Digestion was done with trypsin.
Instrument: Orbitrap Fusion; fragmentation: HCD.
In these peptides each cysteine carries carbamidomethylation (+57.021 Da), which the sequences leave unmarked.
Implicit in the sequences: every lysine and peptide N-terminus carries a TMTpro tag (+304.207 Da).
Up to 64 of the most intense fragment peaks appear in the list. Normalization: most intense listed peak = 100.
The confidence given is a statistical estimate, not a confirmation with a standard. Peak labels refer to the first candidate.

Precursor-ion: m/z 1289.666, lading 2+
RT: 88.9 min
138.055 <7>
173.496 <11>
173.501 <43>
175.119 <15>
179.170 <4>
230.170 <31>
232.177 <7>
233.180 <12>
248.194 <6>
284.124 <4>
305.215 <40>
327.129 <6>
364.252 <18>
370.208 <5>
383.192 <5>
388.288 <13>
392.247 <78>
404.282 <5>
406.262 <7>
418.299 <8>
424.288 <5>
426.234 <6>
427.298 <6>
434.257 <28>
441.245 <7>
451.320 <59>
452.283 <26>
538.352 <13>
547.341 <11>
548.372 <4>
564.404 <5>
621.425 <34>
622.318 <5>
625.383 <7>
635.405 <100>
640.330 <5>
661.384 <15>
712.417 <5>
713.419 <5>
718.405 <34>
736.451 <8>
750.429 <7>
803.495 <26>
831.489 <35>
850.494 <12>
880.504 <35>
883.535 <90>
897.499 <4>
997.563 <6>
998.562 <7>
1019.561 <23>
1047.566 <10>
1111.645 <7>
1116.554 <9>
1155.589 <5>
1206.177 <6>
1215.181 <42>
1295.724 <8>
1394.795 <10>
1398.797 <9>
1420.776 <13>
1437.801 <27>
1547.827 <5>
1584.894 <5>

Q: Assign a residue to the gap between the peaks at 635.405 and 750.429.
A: gap=115.024; residue=aspartate (D); residue mass=115.027

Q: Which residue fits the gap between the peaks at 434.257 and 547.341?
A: The gap amounts to 113.084; the matching residue is leucine or isoleucine (L/I) at residue mass 113.084.

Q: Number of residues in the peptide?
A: 17 amino acid residues.

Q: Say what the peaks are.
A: 451.320: y1 | 538.352: y2 | 635.405: y3 | 750.429: y4 | 897.499: y5 | 434.257: b1 | 547.341: b2 | 661.384: b3 | 718.405: b4 | 831.489: b5 | 622.318: y8-H2O 2+ | 406.262: a1 | 803.495: a5 | 305.215: tag ion

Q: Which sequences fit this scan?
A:
1) ELNGLPIM[+15.9949]ESNYFDPSK, confident, 99%
Likely also present: FPTSTYDLSGPEGPGPFEASQAADSAVPASSSK, charge 3, m/z 1288.64; its peaks: 625.383: y3 | 712.417: y4 | 880.504: y6 | 1116.554: b7